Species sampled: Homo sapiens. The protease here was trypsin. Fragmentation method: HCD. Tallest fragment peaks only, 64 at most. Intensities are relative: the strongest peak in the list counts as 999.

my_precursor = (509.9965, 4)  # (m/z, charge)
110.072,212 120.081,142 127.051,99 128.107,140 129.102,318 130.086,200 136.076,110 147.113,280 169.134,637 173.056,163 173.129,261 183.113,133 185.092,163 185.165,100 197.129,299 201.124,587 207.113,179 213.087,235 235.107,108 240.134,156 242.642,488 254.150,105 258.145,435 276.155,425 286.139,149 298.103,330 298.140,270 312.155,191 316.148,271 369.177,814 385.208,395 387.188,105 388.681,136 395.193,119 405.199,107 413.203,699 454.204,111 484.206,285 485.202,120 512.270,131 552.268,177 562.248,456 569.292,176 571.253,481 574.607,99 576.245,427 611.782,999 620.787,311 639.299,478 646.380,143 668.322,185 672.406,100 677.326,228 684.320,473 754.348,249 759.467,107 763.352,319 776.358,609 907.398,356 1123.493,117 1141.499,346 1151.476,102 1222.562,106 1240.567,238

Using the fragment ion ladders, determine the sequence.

For precursor m/z 509.9965 and charge 4+: neutral mass 2035.957 Da.

y ions read from the C-terminal end; the starting point is water plus a proton (19.018):
y1 147.113: +128.095 = K
y2 276.155: +129.042 = E
y3 405.199: +129.044 = E
y4 552.268: +147.069 = F
y5 639.299: +87.031 = S
y6 776.358: +137.059 = H
y7 907.398: +131.040 = M
y9 1141.499: +234.101 = possibly A + Y, or F + S, or H + P (order not shown)
y10 1240.567: +99.068 = V
What is left from the last y ion to MH+: 796.40 = a stretch of undetermined residues

Series: b; read from: N-terminus; start: a proton (1.007):
b2 201.124: +200.117 = possibly L/I + S, or T + V (order not shown)
b3 316.148: +115.024 = D
b4 413.203: +97.055 = P
b5 512.270: +99.067 = V
b6 569.292: +57.022 = G
b7 684.320: +115.028 = D

Joining the ladders at b 684.320 and y 1240.567: 113.08 = L/I

Sequence with mass gaps: <200.117>DPVGDLV<234.101>MHSFEEK. Leu and Ile weigh the same, so both are written L.

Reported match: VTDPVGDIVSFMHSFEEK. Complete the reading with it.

200.117 Da is VT, whose residues add up to 200.116.
234.101 Da is SF, whose residues add up to 234.100.
Total: 2035.956 Da calculated, 2035.957 Da from the precursor.

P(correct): 0.99
Interpreted peaks:
110.072  Imm-H
120.081  Imm-F
129.102  y1-H2O
130.086  y1-NH3
147.113  y1
169.134  int(PV-CO)
173.056  int(GD)
173.129  a2
183.113  b2-H2O
185.092  int(DP-CO)
197.129  int(PV)
201.124  b2
207.113  int(SF-CO)
213.087  int(DP)
235.107  int(SF)
254.150  int(PVG)
258.145  y2-H2O
276.155  y2
286.139  int(GDI)
298.140  b3-H2O
312.155  int(DPV)
316.148  b3
369.177  int(DPVG)
385.208  a4
387.188  y3-H2O
388.681  y6(2+)
395.193  b4-H2O
405.199  y3
413.203  b4
454.204  y7(2+)
512.270  b5
552.268  y4
562.248  y9-H2O(2+)
569.292  b6
571.253  y9(2+)
574.607  y15(3+)
611.782  y10-H2O(2+)
620.787  y10(2+)
639.299  y5
668.322  y11-H2O(2+)
677.326  y11(2+)
684.320  b7
754.348  y13-H2O(2+)
763.352  y13(2+)
776.358  y6
907.398  y7
1123.493  y9-H2O
1141.499  y9
1222.562  y10-H2O
1240.567  y10